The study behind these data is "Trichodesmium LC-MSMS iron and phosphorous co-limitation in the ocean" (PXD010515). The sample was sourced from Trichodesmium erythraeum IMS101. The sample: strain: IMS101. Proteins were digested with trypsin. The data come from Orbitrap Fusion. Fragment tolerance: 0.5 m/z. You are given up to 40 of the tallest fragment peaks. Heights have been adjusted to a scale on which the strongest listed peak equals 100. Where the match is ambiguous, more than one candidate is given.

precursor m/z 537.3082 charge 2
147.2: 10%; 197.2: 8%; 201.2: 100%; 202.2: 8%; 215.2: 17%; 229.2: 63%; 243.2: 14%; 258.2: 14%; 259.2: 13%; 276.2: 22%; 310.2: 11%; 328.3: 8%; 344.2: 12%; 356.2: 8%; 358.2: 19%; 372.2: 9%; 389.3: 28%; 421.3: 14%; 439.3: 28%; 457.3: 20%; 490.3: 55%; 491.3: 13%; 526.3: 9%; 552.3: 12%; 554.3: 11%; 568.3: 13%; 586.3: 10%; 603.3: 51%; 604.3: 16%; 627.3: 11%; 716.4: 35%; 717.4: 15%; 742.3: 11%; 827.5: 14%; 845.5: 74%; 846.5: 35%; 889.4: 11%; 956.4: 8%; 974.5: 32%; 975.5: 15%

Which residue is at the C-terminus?
Lysine (K)

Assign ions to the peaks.
201.2 (a2); 845.5 (y7); 229.2 (b2); 490.3 (y4); 603.3 (y5); 846.5 (y7 M+1); 716.4 (y6); 974.5 (y8); 389.3 (y3); 276.2 (y2); 358.2 (b3); 604.3 (y5 M+1); 717.4 (y6 M+1); 975.5 (y8 M+1); 827.5 (y7-H2O); 258.2 (y2-H2O); 491.3 (y4 M+1); 147.2 (y1); 372.2 (y3-NH3)

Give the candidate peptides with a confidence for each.
VEEILTLEK - confident

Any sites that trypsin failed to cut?
Zero missed sites.